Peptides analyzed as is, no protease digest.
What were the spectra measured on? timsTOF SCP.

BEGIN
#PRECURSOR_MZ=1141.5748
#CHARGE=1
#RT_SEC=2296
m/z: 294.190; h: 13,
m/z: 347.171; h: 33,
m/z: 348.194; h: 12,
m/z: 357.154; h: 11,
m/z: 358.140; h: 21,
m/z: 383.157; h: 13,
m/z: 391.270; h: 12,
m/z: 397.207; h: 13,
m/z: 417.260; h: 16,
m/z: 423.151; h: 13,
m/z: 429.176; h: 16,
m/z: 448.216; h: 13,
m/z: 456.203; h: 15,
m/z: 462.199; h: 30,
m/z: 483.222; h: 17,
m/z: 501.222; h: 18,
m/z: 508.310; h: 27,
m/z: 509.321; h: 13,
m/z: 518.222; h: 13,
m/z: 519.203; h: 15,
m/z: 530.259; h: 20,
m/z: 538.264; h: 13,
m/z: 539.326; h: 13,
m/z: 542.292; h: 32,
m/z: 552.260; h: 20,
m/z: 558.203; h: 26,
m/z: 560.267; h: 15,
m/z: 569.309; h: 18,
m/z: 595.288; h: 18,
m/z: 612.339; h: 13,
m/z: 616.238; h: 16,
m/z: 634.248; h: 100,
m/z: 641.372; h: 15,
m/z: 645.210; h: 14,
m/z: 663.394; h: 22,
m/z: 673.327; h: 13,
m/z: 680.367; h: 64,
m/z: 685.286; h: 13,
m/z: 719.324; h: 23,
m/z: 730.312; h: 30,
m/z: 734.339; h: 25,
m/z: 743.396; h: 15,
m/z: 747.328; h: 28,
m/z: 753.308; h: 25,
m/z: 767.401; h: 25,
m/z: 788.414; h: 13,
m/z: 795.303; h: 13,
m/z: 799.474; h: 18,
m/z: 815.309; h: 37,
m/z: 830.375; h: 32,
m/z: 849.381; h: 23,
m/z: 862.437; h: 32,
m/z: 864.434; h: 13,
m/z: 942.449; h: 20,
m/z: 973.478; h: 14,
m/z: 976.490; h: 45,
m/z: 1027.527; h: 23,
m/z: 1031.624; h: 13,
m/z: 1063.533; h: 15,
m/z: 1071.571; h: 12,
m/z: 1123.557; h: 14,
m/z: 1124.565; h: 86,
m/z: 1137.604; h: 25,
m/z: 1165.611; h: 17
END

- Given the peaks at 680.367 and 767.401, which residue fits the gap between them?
  They sit 87.034 apart, and that matches serine (S) (residue mass 87.032).

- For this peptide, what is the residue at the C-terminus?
  Phenylalanine, symbol F.

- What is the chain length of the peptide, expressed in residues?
  A total of 10 residues.

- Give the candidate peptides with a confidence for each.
  * NPYSGDLTKF (confident, 99%)

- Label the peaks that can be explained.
  y2+: 294.190
a3+: 347.171
int(YSGD): 423.151
b4+: 462.199
b5-H2O+: 501.222
y4+: 508.310
y4+ iso1: 509.321
b5+: 519.203
b6-H2O+: 616.238
b6+: 634.248
y6+: 680.367
b7-NH3+: 730.312
b7+: 747.328
y7+: 767.401
b8-H2O+: 830.375
b9+: 976.490
y9+: 1027.527
parent-H2O+: 1123.557
parent-NH3+: 1124.565

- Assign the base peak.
  mz=634.248; ion=b6+; description=the first 6 residues (NPYSGD), charge 1+

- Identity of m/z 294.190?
  m/z 294.190 corresponds to y2+, i.e. the last 2 residues (KF), charge 1+.